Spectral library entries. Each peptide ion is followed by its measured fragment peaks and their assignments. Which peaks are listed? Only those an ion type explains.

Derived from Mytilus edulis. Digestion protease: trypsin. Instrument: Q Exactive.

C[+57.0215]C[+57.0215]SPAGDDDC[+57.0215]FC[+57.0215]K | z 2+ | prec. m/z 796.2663
120.080 <47> [immonium F], 133.043 <212> [a1], 169.096 <33> [int PA], 185.092 <35> [int SP], 293.072 <53> [a2], 307.142 <223> [y2], 308.106 <40> [int C[+57.0215]F], 321.067 <519> [b2]
341.144 <45> [int PAGD], 390.090 <42> [b3-H2O], 408.098 <347> [b3], 454.210 <116> [y3], 456.172 <109> [int PAGDD], 571.198 <55> [int PAGDDD], 592.718 <153> [y10(2+)], 614.239 <327> [y4]
729.269 <176> [y5], 844.290 <197> [y6], 959.321 <128> [y7], 1016.341 <595> [y8], 1087.375 <378> [y9], 1166.411 <50> [y10-H2O], 1184.428 <999> [y10], 1271.455 <458> [y11]
Conf.: 0.99

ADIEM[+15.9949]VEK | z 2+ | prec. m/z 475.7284
72.081 <543> [immonium V], 84.045 <159> [immonium E-H2O], 84.081 <553> [immonium K-NH3], 86.096 <999> [immonium L/I], 102.055 <130> [immonium E], 104.053 <103> [immonium M], 129.102 <873> [y1-H2O], 130.086 <197> [y1-NH3]
147.112 <288> [y1], 159.076 <220> [a2], 187.072 <151> [b2], 258.144 <99> [y2-H2O], 522.261 <110> [y4], 587.300 <164> [y5-CH4SO], 651.297 <238> [y5], 700.380 <105> [y6-CH4SO]
764.381 <117> [y6]
Conf.: 0.99